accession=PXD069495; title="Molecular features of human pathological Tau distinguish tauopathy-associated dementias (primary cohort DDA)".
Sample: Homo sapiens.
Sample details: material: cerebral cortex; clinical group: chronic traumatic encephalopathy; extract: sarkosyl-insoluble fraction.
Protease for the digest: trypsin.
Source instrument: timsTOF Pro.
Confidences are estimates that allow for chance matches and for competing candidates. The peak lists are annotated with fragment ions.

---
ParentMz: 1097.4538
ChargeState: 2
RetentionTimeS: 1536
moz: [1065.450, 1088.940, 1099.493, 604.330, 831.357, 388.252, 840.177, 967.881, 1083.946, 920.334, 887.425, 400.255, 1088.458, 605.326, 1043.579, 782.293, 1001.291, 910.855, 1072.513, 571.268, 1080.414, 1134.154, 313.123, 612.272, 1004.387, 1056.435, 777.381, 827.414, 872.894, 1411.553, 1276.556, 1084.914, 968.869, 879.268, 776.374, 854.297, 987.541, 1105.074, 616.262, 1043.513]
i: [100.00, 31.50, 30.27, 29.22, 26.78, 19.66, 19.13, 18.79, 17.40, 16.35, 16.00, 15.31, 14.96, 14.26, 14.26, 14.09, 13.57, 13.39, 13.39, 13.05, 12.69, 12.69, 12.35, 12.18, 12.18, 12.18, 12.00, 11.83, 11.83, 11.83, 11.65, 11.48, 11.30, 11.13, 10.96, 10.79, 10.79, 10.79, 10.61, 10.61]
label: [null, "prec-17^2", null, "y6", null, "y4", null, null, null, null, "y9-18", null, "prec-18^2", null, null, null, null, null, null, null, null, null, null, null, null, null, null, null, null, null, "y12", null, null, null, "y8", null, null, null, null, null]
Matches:
1) (fo)-DQGGYTMHQDQEGDTDAGLK [35%]
Neutral mass: 2192.893 Da